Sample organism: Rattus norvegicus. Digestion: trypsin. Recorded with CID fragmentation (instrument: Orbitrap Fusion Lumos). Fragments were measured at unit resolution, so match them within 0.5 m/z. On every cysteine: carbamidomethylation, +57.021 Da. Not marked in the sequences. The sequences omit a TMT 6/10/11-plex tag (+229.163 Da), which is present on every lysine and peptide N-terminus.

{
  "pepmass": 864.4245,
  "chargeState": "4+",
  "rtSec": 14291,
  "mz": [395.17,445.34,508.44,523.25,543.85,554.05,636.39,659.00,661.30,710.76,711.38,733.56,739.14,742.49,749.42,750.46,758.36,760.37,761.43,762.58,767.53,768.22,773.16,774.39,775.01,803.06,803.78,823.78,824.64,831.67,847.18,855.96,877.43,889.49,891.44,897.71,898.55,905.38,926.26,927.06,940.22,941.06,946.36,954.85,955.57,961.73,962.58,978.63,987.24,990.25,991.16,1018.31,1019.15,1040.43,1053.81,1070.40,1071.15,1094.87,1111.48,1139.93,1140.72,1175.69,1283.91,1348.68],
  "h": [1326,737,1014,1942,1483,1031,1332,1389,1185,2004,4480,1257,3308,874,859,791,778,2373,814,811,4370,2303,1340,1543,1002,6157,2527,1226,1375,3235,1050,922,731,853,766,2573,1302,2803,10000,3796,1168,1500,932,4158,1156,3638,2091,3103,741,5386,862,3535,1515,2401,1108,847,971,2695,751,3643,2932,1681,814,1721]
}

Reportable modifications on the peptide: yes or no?
The answer is no.

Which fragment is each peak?
| m/z | ion |
|---|---|
| 395.17 | y(3) +GYR |
| 523.25 | y(4) +Q |
| 636.39 | y(5) +L |
| 749.42 | y(6) +L |
| 877.43 | y(7) +Q |
| 659.00 | y(11)(2+) |
| 739.14 | y(12)(2+) +C |
| 774.39 | y(13)(2+) +A |
| 897.71 | y(15)(2+) +FV |
| 926.26 | y(16)(2+) +G |
| 961.73 | y(17)(2+) +A |
| 1018.31 | y(18)(2+) +L |
| 1053.81 | y(19)(2+) +A |
| 1111.48 | y(20)(2+) +D |
| 1139.93 | y(21)(2+) +G |
| 1283.91 | y(24)(2+) +GCA |
| 661.30 | b(4) |
| 760.37 | b(5) +V |
| 889.49 | b(6) +E |
| 445.34 | b(6)(2+) |
| 946.36 | b(7) +G |
| 767.53 | b(13)(2+) |
| 803.06 | b(14)(2+) +A |
| 831.67 | b(15)(2+) +G |
| 905.38 | b(16)(2+) +F |
| 954.85 | b(17)(2+) +V |
| 1070.40 | b(19)(2+) +AC |
| 990.25 | b(18)(2+) or y(8) |
| 761.43 | b(5) 13C |

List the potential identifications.
MVNSVEGCAGDALAGFVACNPDLQLLQGYR (99%)

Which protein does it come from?
Triokinase/FMN cyclase (Tkfc, Q4KLZ6), residues 6 to 35.

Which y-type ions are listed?
y3, y4, y5, y6, y7, y11, y12, y13, y15, y16, y17, y18, y19, y20, y21 and y24.